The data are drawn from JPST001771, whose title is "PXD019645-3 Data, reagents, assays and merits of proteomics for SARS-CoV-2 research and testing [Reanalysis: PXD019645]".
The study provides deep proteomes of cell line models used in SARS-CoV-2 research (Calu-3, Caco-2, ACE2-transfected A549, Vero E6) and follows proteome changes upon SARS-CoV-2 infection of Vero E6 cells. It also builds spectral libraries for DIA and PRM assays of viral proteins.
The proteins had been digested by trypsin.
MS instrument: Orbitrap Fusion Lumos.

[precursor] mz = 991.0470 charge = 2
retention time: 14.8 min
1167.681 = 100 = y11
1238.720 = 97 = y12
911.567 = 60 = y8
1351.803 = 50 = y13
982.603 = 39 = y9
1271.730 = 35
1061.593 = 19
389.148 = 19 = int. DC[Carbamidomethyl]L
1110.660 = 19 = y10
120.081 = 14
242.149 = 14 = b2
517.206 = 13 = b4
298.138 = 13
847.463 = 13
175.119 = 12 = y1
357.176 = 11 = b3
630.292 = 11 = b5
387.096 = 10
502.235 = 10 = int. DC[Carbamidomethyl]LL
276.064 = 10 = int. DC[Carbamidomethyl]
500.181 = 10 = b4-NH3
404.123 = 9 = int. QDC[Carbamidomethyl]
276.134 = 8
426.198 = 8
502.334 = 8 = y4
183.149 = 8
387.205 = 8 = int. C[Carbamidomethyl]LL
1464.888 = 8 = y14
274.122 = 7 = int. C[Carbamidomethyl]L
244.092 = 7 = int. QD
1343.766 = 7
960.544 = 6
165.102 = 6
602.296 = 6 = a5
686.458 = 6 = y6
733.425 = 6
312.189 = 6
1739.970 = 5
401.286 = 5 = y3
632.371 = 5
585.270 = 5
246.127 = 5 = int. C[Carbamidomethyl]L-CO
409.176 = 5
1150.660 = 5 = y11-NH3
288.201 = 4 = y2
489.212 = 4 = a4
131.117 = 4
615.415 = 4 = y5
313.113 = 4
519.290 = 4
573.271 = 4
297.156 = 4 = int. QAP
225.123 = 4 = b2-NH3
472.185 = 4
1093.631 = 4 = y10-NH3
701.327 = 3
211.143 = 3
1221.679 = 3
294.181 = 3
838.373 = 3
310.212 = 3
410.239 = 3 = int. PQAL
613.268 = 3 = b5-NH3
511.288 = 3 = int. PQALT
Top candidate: IQDC[Carbamidomethyl]LLAGQAPQALTLLR
Conf.: 0.99
PTMs: carbamidomethylation on C4
Formula: C86H149N25O26S
Calculated mass: 1980.0826 Da
Precursor mass error: -1.6 ppm
Matched intensity: 73%
Cleavages seen: 15 of 17
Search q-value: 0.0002
Residues whose order the peaks leave open: I1-Q2, P11-Q12
Likely also present: FQSTLVIAEHANDSLAPITLNTITAATR (3+, m/z 990.20): 276.134 b2 | 519.290 y5 | 632.371 y6 | 847.463 y8 | 960.544 y9 | 1061.593 y10 | 1271.730 y12